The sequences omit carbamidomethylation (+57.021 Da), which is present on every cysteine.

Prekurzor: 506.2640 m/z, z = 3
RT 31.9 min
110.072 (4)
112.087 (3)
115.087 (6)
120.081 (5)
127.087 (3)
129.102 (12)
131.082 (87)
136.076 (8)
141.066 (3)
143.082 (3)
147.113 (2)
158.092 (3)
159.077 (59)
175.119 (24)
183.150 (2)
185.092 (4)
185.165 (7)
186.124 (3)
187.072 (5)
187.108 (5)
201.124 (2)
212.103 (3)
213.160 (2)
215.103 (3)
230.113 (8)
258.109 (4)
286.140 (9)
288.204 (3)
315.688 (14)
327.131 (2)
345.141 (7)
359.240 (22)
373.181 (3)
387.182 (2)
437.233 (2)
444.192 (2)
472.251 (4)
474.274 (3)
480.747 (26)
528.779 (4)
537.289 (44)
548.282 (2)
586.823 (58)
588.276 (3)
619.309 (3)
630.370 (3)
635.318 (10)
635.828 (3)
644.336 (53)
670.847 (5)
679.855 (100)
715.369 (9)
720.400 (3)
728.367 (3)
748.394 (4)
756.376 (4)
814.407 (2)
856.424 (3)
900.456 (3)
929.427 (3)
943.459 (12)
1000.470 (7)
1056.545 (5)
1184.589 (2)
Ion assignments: 112.087 = imm(R-NH3), 115.087 = int AA-CO, 131.082 = a2+, 141.066 = b2-H2O+, 143.082 = int AA, 158.092 = y1-NH3+, 159.077 = b2+, 175.119 = y1+, 185.165 = int VL-CO, 187.072 = int AD, 187.108 = int DV-CO, 201.124 = int LS, 212.103 = b3-H2O+, 213.160 = int VL, 215.103 = int DV, 230.113 = b3+, 258.109 = int AAD, 286.140 = int ADV, 288.204 = y2+, 315.688 = y5++, 327.131 = b4-H2O+, 345.141 = b4+, 359.240 = y3+, 437.233 = y7++, 480.747 = y8++, 528.779 = y9-NH3++, 537.289 = y9++, 586.823 = y10++, 630.370 = y5+, 635.828 = y11-NH3++, 670.847 = y12-H2O++, 679.855 = y12++, 715.369 = y13++, 728.367 = y6-NH3+, 856.424 = y7-NH3+, 943.459 = y8-NH3+, 1056.545 = y9-NH3+
Best match: SAADVLSQDRDALR
Certainty: 99%
Modified residues: none; Error: +4.0 ppm; Matched intensity: 78%; Bond coverage: 11 of 13; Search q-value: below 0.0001; Protein: Protein HflK (VL15_16735, A0A0J5ZSJ2); Position in protein: 223-236

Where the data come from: In terms of species, the sample is from Burkholderia sp. H5.7(2011). Sample details: strain: SRS-46; genome: SAMN08567954; material: cells; treatment: untreated (no uranium); dose: 0 µM uranium; time: 1 day; medium: 4 M medium with 0.04% yeast extract. Proteolysis was carried out with trypsin. Note that the instrument was Q Exactive.